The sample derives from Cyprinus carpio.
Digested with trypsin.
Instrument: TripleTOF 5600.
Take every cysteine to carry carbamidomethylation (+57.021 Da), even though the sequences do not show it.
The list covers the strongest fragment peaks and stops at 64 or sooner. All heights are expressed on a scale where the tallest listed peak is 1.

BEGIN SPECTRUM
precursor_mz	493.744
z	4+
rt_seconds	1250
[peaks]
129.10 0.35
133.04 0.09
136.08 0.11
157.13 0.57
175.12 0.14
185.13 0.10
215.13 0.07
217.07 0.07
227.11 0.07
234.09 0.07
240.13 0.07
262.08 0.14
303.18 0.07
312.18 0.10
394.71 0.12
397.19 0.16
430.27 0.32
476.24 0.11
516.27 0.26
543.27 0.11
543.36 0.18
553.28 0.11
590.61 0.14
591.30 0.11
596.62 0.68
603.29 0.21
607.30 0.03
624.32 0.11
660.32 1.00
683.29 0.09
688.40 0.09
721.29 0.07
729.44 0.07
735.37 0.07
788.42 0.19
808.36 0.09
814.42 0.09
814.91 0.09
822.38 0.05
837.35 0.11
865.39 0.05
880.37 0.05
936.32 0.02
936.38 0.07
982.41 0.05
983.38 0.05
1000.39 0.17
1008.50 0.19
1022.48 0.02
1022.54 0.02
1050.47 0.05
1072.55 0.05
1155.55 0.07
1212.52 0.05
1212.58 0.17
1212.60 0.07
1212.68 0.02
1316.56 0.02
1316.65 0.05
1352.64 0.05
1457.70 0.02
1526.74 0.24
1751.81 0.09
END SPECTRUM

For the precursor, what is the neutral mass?
The m/z less the proton mass (1.00728), all multiplied by 4, is 1970.947 Da.

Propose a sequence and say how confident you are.
ALCTGEKGFGYKGSGFHR (0.99)

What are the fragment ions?
660.32  y6
596.62  y16^3
157.13  a2
516.27  y4
1526.74  y14
603.29  y5
1008.50  y9
788.42  y7
262.08  internal CT
175.12  y1
394.71  y7^2
136.08  imm Y
476.24  y8^2
543.27  y15^3
185.13  b2
312.18  y2
133.04  imm C(cam)
234.09  internal CT-28
735.37  y13^2
1155.55  y10
1212.60  y11
822.38  b16-17^2
1352.64  b13-17

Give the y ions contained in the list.
y1, y2, y4, y5, y6, y7, y8, y9, y10, y11, y13, y14, y15 and y16.

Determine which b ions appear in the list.
b2.

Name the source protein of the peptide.
Peptidyl-prolyl cis-trans isomerase (A0A8C2BQ74), residues 38 to 55; number of other genes with the same peptide: 3.

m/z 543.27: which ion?
m/z 543.27 corresponds to y15^3, i.e. the last 15 residues (TGEKGFGYKGSGFHR), charge 3+.